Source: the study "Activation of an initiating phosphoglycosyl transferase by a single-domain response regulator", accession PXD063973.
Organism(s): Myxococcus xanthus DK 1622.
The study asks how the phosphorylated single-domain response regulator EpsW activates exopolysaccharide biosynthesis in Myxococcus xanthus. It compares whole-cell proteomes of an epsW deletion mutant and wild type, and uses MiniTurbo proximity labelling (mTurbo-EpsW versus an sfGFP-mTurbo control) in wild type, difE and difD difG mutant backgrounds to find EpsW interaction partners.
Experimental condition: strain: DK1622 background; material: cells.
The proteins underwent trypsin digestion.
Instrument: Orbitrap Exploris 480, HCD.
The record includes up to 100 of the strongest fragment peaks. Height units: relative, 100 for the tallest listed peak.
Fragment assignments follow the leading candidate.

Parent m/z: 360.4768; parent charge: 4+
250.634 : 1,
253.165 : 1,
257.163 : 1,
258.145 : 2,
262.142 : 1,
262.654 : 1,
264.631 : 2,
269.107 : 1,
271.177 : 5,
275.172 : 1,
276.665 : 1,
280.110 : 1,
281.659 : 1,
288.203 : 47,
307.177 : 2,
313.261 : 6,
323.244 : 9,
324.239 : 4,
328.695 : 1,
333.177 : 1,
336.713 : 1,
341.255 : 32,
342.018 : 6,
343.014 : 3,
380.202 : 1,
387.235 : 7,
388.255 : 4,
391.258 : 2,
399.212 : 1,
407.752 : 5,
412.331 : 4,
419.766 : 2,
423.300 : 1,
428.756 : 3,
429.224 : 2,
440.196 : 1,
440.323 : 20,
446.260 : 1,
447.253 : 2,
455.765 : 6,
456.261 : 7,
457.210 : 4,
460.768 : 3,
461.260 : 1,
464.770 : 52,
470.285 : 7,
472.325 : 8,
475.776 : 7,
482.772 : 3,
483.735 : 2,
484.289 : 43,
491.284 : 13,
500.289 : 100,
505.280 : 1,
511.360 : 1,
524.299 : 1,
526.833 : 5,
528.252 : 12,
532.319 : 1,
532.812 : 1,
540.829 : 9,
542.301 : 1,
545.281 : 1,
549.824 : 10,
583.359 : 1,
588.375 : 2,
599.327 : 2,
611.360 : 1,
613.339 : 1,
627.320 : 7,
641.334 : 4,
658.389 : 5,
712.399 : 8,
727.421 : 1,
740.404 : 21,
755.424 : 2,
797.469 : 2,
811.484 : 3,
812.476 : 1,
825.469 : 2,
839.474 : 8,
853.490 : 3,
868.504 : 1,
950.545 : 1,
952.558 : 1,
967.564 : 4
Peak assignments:
ion	m/z
y2	288.203
y4	472.325
y6	658.389
y7++	407.752
y8++	464.770
y9++	500.289
y10++	549.824
b3	341.255
b4	440.323
b5	511.360
b7++	391.258
b8++	419.766
b9	967.564
b9++	484.289
b10++	540.829
y2-NH3	271.177
y5-H2O	583.359
y7-NH3	797.469
y8-H2O++	455.765
y8-NH3++	456.261
y9-H2O++	491.284
b3-H2O	323.244
b4-NH3	423.300
b9-NH3	950.545
b9-NH3++	475.776
b10-NH3++	532.319
a3	313.261
a4	412.331
internal ANRG	399.212
Peptide: KVLVANRGEIAIR (near certain, 99%)
Mods: none
Calculated mass: 1437.8780 Da
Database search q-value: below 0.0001
Neutral mass: 1437.878 Da
Order not fixed by the main ion series: K1-L3, I12-R13
Looks chimeric with: KHNLSLLQK, charge 3, m/z 360.89; its peaks: y2 275.172, b3 380.202, y3 388.255, y5 588.375, y8 952.558